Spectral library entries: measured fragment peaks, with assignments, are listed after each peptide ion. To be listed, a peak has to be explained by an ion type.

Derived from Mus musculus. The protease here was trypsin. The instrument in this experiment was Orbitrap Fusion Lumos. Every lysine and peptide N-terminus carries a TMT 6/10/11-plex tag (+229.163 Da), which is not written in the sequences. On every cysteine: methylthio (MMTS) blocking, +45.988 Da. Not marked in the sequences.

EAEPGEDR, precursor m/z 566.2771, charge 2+
559.291 | 100 [b3] / 175.118 | 72 [y1] / 573.261 | 64 [y5] / 290.145 | 38 [y2] / 842.407 | 37 [b6] /
957.433 | 31 [b7] / 773.340 | 25 [y7] / 359.212 | 22 [b1] / 230.170 | 18 [whole tag] / 556.234 | 17 [y5-NH3] /
713.365 | 16 [b5] / 399.150 | 14 [PGED internal] / 430.249 | 14 [b2] / 531.296 | 14 [a3] / 814.413 | 11 [a6] /
331.217 | 11 [a1] / 273.118 | 8 [y2-NH3] / 112.087 | 8 [imm(R-NH3)] / 402.254 | 8 [a2] / 555.250 | 7 [y5-H2O] /
158.092 | 6 [y1-NH3] / 702.305 | 5 [y6] / 102.055 | 4 [imm(E)]
Confidence: 99%

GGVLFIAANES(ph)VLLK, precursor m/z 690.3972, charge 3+
376.275 | 100 [y1] / 703.433 | 92 [b5] / 489.359 | 74 [y2] / 230.170 | 56 [whole tag] / 602.443 | 52 [y3] /
556.365 | 44 [b4] / 120.080 | 36 [imm(F)] / 816.517 | 29 [b6] / 887.554 | 23 [b7] / 443.281 | 14 [b3] /
958.591 | 13 [b8] / 770.534 | 11 [y5-H3PO4] / 102.055 | 10 [imm(E)] / 701.512 | 8 [y4] / 244.092 | 8 [NE internal] /
675.438 | 7 [a5] / 415.285 | 5 [a3] / 226.082 | 5 [NE-H2O internal]
Confidence: 99%

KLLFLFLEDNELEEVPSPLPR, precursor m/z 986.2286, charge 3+
230.170 | 100 [whole tag] / 480.835 | 74 [b4++] / 537.377 | 69 [b5++] / 666.394 | 56 [y6] / 120.081 | 56 [imm(F)] /
611.414 | 50 [b6++ 13C] / 407.302 | 47 [b3++] / 610.912 | 40 [b6++] / 667.957 | 27 [b7++ 13C] / 255.145 | 27 [y2-NH3] /
587.428 | 24 [b1] / 813.596 | 24 [b3] / 1073.748 | 22 [b5] / 1136.627 | 21 [y10] / 961.667 | 21 [b4 13C] /
667.454 | 20 [b7++] / 1023.543 | 20 [y9] / 765.461 | 20 [y7] / 789.492 | 19 [b9++] / 960.664 | 18 [b4] /
482.308 | 18 [y4] / 1220.815 | 18 [b6] / 894.507 | 15 [y8] / 102.055 | 15 [imm(E)] / 731.978 | 14 [b8++] /
294.218 | 13 [b1++] / 700.514 | 13 [b2]
Confidence: 99%

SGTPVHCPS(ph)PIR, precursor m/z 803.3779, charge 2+
754.388 | 100 [precursor-H3PO4++] / 230.170 | 14 [whole tag] / 1033.506 | 9 [y9-H3PO4] / 385.255 | 8 [y3] / 475.271 | 8 [b3] /
175.119 | 7 [y1] / 671.393 | 6 [b5] / 808.450 | 6 [b6] / 551.329 | 5 [y5-H3PO4] / 957.447 | 5 [b7] /
1123.522 | 4 [b9-H3PO4] / 447.276 | 3 [a3] / 780.454 | 3 [a6] / 110.071 | 3 [imm(H)] / 404.729 | 3 [b6++] /
457.260 | 2 [b3-H2O] / 837.384 | 2 [y7-H3PO4] / 643.397 | 2 [a5] / 929.453 | 2 [a7] / 1191.573 | 2 [y11-H3PO4] /
700.326 | 2 [y6-H3PO4] / 317.202 | 2 [b1] / 479.227 | 2 [b7++] / 374.224 | 2 [b2] / 562.264 | 2 [b9-H3PO4++] /
1333.646 | 2 [b11-H3PO4]
Confidence: 99%